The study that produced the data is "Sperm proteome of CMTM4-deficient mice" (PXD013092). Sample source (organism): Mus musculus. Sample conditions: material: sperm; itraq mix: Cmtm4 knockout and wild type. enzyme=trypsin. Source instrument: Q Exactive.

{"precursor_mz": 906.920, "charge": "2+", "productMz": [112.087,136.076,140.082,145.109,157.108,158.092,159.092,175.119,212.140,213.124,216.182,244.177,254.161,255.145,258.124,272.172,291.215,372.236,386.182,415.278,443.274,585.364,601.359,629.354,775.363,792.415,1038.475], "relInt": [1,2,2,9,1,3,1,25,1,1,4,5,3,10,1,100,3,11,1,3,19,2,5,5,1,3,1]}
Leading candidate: [+144.1021]-VQAWYMDESTADPR 0.99
Share of listed intensity explained: 96%; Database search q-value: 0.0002; Protein: Acireductone dioxygenase (Adi1, Q99JT9); Residues: 2-15; Precursor neutral mass: 1811.825 Da; Stretches of unproven order: M6-D7, E8-D12
Peak labels:
imm. R-NH3	112.087
imm. Y	136.076
tag ion	145.109
y1-H2O	157.108
y1-NH3	158.092
imm. W	159.092
y1	175.119
a1	216.182
b1	244.177
y2-H2O	254.161
y2-NH3	255.145
internal AW	258.124
y2	272.172
b2	372.236
internal QAW	386.182
a3	415.278
b3	443.274
a4	601.359
b4	629.354
y7	775.363
b5	792.415
b7	1038.475